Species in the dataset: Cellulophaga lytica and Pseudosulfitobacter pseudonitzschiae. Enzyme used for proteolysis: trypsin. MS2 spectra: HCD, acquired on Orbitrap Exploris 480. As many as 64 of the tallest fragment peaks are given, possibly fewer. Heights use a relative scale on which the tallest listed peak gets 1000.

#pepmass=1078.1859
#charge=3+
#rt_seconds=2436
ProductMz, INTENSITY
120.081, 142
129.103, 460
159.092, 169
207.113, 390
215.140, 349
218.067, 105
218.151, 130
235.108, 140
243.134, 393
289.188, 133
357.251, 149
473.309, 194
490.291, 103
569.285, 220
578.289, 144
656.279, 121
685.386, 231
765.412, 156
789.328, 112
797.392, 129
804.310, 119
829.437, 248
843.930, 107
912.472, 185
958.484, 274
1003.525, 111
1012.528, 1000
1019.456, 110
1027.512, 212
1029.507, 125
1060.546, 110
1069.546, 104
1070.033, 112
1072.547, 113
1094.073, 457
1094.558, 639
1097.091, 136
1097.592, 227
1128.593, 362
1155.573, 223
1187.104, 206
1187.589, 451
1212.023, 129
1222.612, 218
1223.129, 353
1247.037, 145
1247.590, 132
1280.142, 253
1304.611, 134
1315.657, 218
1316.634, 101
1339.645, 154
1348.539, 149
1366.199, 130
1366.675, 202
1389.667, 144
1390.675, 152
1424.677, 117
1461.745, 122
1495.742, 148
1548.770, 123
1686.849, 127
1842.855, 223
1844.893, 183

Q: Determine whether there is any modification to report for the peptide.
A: Nope.

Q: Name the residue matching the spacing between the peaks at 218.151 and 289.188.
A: The residue matching the gap of 71.037 is alanine (A), residue mass 71.037.

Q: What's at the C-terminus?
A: Residue: lysine (K).

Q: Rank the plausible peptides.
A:
- IESGDTADAWYPQLHSFSVGLEGSPDLAAAK [99%]

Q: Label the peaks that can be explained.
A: 120.081 -> imm. F; 129.103 -> y1-H2O; 159.092 -> imm. W; 207.113 -> int SF-CO; 215.140 -> a2; 218.151 -> y2; 235.108 -> int SF; 243.134 -> b2; 289.188 -> y3; 473.309 -> y5; 656.279 -> b7-H2O; 685.386 -> y7; 789.328 -> b8; 829.437 -> y9; 958.484 -> y10; 1003.525 -> y20-H2O²⁺; 1012.528 -> y20²⁺; 1094.073 -> y21²⁺; 1128.593 -> y12; 1187.104 -> y22²⁺; 1222.612 -> y23²⁺; 1280.142 -> y24²⁺; 1315.657 -> y25²⁺; 1461.745 -> y15; 1548.770 -> y16